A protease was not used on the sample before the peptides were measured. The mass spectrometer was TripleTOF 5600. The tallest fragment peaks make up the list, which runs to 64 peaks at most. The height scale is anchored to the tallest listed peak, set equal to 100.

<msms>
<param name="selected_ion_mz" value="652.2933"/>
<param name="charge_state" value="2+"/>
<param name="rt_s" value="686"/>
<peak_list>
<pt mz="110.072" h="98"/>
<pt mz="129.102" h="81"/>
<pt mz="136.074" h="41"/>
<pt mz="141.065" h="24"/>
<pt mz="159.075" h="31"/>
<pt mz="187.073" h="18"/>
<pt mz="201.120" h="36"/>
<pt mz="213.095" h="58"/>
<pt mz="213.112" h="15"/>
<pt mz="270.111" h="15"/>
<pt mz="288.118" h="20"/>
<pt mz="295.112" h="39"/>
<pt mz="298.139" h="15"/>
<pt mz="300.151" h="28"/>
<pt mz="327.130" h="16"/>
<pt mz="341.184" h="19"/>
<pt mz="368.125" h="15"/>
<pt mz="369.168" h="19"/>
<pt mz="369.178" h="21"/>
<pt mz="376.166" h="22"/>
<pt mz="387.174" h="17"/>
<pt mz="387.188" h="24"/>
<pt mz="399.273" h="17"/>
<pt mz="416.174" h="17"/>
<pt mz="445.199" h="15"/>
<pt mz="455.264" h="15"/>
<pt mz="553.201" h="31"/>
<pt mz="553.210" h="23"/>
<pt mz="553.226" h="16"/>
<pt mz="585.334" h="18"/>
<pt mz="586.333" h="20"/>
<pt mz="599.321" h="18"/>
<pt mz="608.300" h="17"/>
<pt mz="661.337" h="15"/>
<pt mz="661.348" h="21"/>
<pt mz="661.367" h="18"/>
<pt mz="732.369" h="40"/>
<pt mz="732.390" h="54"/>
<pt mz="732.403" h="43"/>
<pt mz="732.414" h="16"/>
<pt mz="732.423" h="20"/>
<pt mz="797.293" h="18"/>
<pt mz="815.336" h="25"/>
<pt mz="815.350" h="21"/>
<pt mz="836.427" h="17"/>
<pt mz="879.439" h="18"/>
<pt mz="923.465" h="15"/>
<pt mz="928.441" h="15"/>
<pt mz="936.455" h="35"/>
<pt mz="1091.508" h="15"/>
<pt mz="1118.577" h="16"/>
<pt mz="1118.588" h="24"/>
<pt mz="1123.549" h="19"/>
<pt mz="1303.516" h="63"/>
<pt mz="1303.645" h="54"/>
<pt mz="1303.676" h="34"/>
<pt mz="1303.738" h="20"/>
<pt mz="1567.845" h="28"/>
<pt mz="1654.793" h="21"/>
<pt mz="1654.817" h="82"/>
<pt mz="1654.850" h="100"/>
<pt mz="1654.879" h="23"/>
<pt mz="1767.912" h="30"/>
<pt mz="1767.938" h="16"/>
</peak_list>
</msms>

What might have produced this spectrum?
DDHGGAVYIYHG
Conf.: 0.99
Other contenders: none in contention

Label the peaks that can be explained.
110.072 H immonium
136.074 Y immonium
213.095 y2
368.125 b3
376.166 y3
553.201 b6
815.336 b8
879.439 y8
936.455 y9

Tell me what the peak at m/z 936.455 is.
Peak m/z 936.455 -> y9: the last 9 residues (GGAVYIYHG), charge 1+.

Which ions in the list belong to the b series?
b3, b6 and b8.

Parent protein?
Integrin alpha-1 (ITGA1, P56199), residues 597 to 608.